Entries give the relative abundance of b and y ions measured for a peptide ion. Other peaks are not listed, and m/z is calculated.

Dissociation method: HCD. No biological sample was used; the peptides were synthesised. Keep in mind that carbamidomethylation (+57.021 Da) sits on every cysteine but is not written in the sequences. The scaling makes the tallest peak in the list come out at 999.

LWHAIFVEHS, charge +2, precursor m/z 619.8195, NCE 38
106.050[135] <y1>
243.109[999] <y2>
300.171[87] <b2>
372.151[323] <y3>
437.230[661] <b3>
470.238[470] <y8^2>
471.220[202] <y4>
508.267[303] <b4>
618.288[224] <y5>
621.351[197] <b5>
731.372[190] <y6>
768.419[94] <b6>
802.409[323] <y7>
939.468[157] <y8>

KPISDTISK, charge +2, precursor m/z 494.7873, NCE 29
147.113[132] <y1>
226.155[83] <b2>
234.145[265] <y2>
339.239[51] <b3>
347.229[22] <y3>
382.213[4] <y7^2>
421.735[27] <b8^2>
426.271[14] <b4>
430.740[428] <y8^2>
448.277[119] <y4>
541.298[60] <b5>
563.304[36] <y5>
642.346[73] <b6>
650.336[310] <y6>
755.430[145] <b7>
763.420[267] <y7>
842.462[129] <b8>
860.472[999] <y8>

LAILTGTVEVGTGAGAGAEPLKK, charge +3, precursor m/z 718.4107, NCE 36
147.113[178] <y1>
185.128[999] <b2>
275.208[210] <y2>
298.213[635] <b3>
407.245[35] <y8^2>
411.297[60] <b4>
435.756[34] <y9^2>
485.345[970] <y4>
499.785[39] <y11^2>
578.820[75] <y13^2>
614.387[109] <y5>
628.354[92] <y14^2>
670.413[29] <b7>
685.424[55] <y6>
692.875[87] <y15^2>
742.446[424] <y7>
813.483[158] <y8>
821.444[97] <y18^2>
870.504[443] <y9>
871.968[145] <y19^2>
928.510[80] <y20^2>
941.541[144] <y10>
998.563[434] <y11>
1099.611[210] <y12>
1156.632[999] <y13>
1255.700[339] <y14>
1384.743[277] <y15>
1483.812[45] <y16>
1742.928[30] <y19>

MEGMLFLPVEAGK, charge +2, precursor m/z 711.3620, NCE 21
147.113[7] <y1>
204.134[69] <y2>
261.090[354] <b2>
275.171[60] <y3>
318.112[218] <b3>
404.214[50] <y4>
449.152[289] <b4>
487.289[7] <y9^2>
503.282[13] <y5>
562.236[347] <b5>
581.320[31] <y11^2>
600.335[633] <y6>
645.842[46] <y12^2>
709.305[255] <b6>
713.419[522] <y7>
822.389[235] <b7>
860.488[999] <y8>
919.442[7] <b8>
973.572[599] <y9>
1018.510[26] <b9>
1104.612[53] <y10>
1147.553[20] <b10>
1161.634[372] <y11>
1218.590[38] <b11>
1275.611[6] <b12>
1290.676[31] <y12>

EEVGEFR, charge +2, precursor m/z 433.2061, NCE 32
175.119[113] <y1>
254.629[3] <y4^2>
259.092[113] <b2>
304.164[24] <y5^2>
322.187[506] <y2>
358.161[2] <b3>
451.230[89] <y3>
508.251[999] <y4>
607.320[443] <y5>
736.362[31] <y6>

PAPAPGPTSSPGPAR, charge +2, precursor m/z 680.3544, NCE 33
169.097[358] <b2>
175.119[51] <y1>
266.150[115] <b3>
337.187[177] <b4>
400.230[14] <y4>
435.227[155] <y9^2>
463.738[34] <y10^2>
497.283[97] <y5>
512.265[999] <y11^2>
547.783[106] <y12^2>
584.315[31] <y6>
596.309[165] <y13^2>
631.828[62] <y14^2>
671.347[75] <y7>
772.395[28] <y8>
869.448[77] <y9>
926.469[109] <y10>
1023.522[540] <y11>
1094.559[76] <y12>
1191.612[94] <y13>

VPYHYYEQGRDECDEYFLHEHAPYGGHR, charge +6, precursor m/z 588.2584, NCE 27
156.593[7] <y2^2>
175.119[86] <y1>
197.128[45] <b2>
213.614[31] <y4^2>
295.146[22] <y5^2>
312.178[19] <y2>
330.661[12] <b5^2>
343.672[999] <y6^2>
369.199[63] <y3>
379.191[123] <y7^2>
387.516[39] <y10^3>
425.211[30] <y11^3>
426.221[498] <y4>
447.720[26] <y8^2>
474.234[65] <y12^3>
476.714[26] <b7^2>
497.251[39] <b4>
512.241[57] <y9^2>
528.588[104] <y13^3>
569.254[49] <b9^2>
571.602[29] <y14^3>
580.771[278] <y10^2>
589.284[695] <y5>
604.914[17] <b14^3>
609.945[17] <y15^3>
637.313[215] <y11^2>
660.314[25] <b5>
663.288[31] <y16^3>
710.847[247] <y12^2>
757.374[31] <y7>
815.686[27] <y20^3>
856.900[24] <y14^2>
894.433[46] <y8>
901.386[53] <y22^3>
923.387[58] <b21^3>
971.389[50] <b15^2>
1052.921[27] <b16^2>

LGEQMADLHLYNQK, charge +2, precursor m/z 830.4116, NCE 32
147.113[271] <y1>
171.113[490] <b2>
275.171[254] <y2>
300.155[559] <b3>
389.214[738] <y3>
428.214[548] <b4>
551.288[124] <y9^2>
552.278[999] <y4>
559.254[167] <b5>
616.808[99] <y10^2>
630.292[47] <b6>
665.362[762] <y5>
680.838[137] <y11^2>
693.330[35] <b12^2>
757.359[95] <b13^2>
773.870[271] <y13^2>
802.421[823] <y6>
858.403[90] <b8>
915.505[573] <y7>
995.461[392] <b9>
1030.532[589] <y8>
1101.569[928] <y9>
1108.546[222] <b10>
1232.609[659] <y10>
1271.609[139] <b11>
1360.668[79] <y11>
1385.652[92] <b12>
1513.710[44] <b13>
1546.732[56] <y13>

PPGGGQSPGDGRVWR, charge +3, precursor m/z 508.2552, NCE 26
175.119[36] <y1>
195.113[29] <b2>
337.198[701] <y5^2>
460.267[10] <y3>
471.749[27] <y8^2>
494.236[25] <b6>
515.265[42] <y9^2>
581.268[36] <b7>
607.805[35] <y11^2>
636.316[83] <y12^2>
664.826[479] <y13^2>
673.389[39] <y5>
674.823[30] <b14^2>
713.353[999] <y14^2>
850.369[268] <b10>

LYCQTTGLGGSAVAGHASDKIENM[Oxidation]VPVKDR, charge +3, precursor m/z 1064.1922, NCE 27
175.119[319] <y1>
277.155[223] <b2>
437.185[306] <b3>
565.244[112] <b4>
614.362[226] <y5>
666.292[173] <b5>
767.339[80] <b6>
906.457[170] <y16^2>
937.445[195] <b8>
941.976[238] <y17^2>
994.466[99] <b9>
1070.544[117] <y20^2>
1099.055[179] <y21^2>
1127.566[999] <y22^2>
1138.520[80] <b11>
1184.108[172] <y23^2>
1212.619[489] <y24^2>
1263.142[405] <y25^2>
1313.666[370] <y26^2>
1344.730[103] <y11>
1377.696[76] <y27^2>
1457.711[132] <y28^2>

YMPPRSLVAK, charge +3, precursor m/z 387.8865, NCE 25
147.113[66] <y1>
159.113[3] <y3^2>
218.150[47] <y2>
295.111[34] <b2>
317.218[5] <y3>
337.221[2] <y6^2>
385.748[56] <y7^2>
430.302[1] <y4>
434.274[999] <y8^2>
499.794[79] <y9^2>
517.334[2] <y5>
673.436[2] <y6>
770.488[41] <y7>
867.541[3] <y8>